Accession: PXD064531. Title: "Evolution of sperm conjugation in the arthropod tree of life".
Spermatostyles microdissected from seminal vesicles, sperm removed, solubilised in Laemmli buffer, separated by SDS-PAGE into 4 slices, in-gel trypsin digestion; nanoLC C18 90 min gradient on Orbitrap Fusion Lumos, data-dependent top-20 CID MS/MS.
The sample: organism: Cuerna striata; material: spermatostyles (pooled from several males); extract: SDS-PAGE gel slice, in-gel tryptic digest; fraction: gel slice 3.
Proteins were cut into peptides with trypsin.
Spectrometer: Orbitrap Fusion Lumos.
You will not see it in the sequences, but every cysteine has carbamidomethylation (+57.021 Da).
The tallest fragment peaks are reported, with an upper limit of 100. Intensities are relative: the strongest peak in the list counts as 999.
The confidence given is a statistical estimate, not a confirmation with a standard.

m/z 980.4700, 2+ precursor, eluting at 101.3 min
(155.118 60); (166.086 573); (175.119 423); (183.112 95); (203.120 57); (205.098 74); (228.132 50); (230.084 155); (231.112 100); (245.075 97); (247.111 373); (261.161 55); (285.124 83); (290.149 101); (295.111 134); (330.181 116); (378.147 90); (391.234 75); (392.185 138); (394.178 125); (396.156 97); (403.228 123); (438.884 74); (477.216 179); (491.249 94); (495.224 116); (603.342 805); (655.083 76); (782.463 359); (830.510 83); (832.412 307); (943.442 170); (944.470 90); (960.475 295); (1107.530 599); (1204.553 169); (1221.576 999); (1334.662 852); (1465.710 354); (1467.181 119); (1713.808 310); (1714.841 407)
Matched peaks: 175.12: y1 +R | 290.15: y2 +D | 403.23: y3 +I | 603.34: y5 +SL | 832.41: y7 +ND | 960.48: y8 +Q | 1107.53: y9 +F | 1221.58: y10 +N | 1334.66: y11 +L | 1465.71: y12 +M | 1713.81: y14 +FT | 247.11: b2 +VM[+15.9949] | 394.18: b3 +F | 495.22: b4 +T | 943.44: y8-NH3 | 1204.55: y10-NH3 | 183.11: b2-CH4SO | 330.18: b3-CH4SO | 477.22: b4-H2O | 228.13: internal-LN | 295.11: internal-M[+15.9949]F | 378.15: internal-M[+15.9949]FT-H2O | 396.16: internal-M[+15.9949]FT
First choice: VM[+15.9949]FTMLNFQNDSLIDR
ID confidence: high
Not ruled out: none found
Molecular formula: C85H134N22O27S2; Theoretical neutral mass: 1958.9230 Da; Precursor mass error: +1.2 ppm; Precursor neutral mass: 1958.925 Da